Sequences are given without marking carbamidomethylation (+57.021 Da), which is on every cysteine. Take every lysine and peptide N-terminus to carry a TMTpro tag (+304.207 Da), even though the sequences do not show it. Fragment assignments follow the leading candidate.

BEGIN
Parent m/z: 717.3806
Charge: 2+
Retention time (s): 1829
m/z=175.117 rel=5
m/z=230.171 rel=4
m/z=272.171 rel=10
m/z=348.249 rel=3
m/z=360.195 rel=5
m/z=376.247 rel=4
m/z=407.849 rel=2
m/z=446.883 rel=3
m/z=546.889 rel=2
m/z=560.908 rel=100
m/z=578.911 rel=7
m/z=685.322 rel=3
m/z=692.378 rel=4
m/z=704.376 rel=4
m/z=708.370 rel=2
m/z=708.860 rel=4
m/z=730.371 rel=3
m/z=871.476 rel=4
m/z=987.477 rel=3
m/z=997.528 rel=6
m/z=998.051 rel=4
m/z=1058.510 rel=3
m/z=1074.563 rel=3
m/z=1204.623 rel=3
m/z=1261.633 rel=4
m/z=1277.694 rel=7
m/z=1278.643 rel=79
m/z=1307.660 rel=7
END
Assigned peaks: 175.117 y1, 360.195 y3, 708.860 p-NH3(2+), 376.247 b1, 704.376 b4, 1074.563 b7, 1058.510 y9, 987.477 y8, 730.371 y6, 348.249 a1, 708.370 p-H2O(2+)
Possible sequences:
- AAQELQEGQR 0.90
Modifications: only the fixed ones; Chemical formula: C53[13C]7H101N17[15N]2O21; Calculated monoisotopic mass: 1432.7595 Da; Explained intensity: 14%; Neutral mass: 1432.747 Da; Order taken from the database: Q3-E4, L5-E7, G8-Q9

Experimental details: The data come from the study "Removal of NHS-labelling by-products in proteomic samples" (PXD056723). Organisms in this study: Homo sapiens and Bos taurus. Conditions of this sample: strain: Expi293; material: cell line tryptic peptides; treatment: Tris quench. enzyme=trypsin. Spectra from Orbitrap Ascend, fragmentation method HCD.